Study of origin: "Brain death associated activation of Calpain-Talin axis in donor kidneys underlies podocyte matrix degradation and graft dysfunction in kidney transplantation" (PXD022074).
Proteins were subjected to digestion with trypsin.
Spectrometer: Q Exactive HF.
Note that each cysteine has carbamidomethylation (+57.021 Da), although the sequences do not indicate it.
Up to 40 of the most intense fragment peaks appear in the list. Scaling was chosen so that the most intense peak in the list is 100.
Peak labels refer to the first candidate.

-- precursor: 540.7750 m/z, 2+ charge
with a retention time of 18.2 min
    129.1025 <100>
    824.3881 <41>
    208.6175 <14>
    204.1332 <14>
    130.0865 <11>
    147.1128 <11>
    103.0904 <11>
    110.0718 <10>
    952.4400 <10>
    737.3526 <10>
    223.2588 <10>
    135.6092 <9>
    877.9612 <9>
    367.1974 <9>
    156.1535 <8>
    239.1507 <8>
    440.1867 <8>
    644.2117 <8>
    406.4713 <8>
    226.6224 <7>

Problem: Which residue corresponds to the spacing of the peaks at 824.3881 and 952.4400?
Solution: The step is 128.0519; glutamine (Q) has residue mass 128.0586 and matches it.

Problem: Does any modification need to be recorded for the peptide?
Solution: None.

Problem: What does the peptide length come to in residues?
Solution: Number of residues: 11.

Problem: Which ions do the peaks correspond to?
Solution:
y1+: 147.1128
y2+: 204.1332
y3+: 367.1974
y8+: 737.3526
y9+: 824.3881
y10+: 952.4400
y1-H2O+: 129.1025
y1-NH3+: 130.0865
b2-H2O+: 239.1507

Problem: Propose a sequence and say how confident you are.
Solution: KQSGGAGQYGK [confident]